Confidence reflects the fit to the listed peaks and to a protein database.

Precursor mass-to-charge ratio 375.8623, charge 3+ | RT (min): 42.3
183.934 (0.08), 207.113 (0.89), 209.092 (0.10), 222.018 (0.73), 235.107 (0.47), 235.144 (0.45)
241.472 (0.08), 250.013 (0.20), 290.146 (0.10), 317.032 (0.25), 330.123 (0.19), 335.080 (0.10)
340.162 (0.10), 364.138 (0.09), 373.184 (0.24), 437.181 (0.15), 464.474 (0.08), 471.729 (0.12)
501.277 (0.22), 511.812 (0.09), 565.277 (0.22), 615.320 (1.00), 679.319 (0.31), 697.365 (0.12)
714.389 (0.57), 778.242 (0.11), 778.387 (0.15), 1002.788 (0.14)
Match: IAYVNKM(+15.99)DR (good, 90%)
Modified residues: oxidation on M7
Protein's organism: Chlorobaculum tepidum
Measured neutral mass: 1124.565 Da
Order taken from the database: I1-Y3, D8-R9
Peak identities:
mz,ion
290.15,y2
437.18,y3
565.28,y4
679.32,y5
340.16,y5++
778.39,y6
373.18,y3-CH4SO
501.28,y4-CH4SO
615.32,y5-CH4SO
714.39,y6-CH4SO

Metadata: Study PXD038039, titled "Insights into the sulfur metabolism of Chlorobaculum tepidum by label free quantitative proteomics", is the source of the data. Origin (species): Chlorobaculum tepidum TLS. Sample conditions: material: whole cell lysate; time: 40 hours post incubation. Digest: trypsin. Ions fragmented via HCD.